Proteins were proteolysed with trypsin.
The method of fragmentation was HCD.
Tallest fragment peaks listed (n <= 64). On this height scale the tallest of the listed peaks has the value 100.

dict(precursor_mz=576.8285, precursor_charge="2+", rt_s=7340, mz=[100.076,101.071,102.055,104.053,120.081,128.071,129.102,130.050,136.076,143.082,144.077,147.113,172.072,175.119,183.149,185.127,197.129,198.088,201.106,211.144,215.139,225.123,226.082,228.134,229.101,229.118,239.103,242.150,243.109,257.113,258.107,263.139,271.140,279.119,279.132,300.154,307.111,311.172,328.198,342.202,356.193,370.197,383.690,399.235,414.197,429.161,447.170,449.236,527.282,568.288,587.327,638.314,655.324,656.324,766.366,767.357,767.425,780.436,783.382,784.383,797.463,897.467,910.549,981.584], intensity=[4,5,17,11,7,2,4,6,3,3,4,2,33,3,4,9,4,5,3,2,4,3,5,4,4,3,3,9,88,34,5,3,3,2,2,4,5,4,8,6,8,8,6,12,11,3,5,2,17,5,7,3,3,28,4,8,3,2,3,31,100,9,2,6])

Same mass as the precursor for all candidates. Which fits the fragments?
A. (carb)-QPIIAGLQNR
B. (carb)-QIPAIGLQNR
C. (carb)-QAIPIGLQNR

Option C: (carb)-QAIPIGLQNR. Looking at matched b and y ions, we get 4 for A, 4 for B and 9 for C.

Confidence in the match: 0.98
Fragment assignments: 175.12 [y1], 587.33 [y5], 797.46 [y7], 399.24 [y7^2], 910.55 [y8], 981.58 [y9], 172.07 [b1], 243.11 [b2], 356.19 [b3], 780.44 [y7-17], 226.08 [b2-17], 144.08 [a1], 328.20 [a3], 183.15 [int IP-28], 185.13 [int AI], 211.14 [int IP], 242.15 [int LQ], 101.07 [imm Q]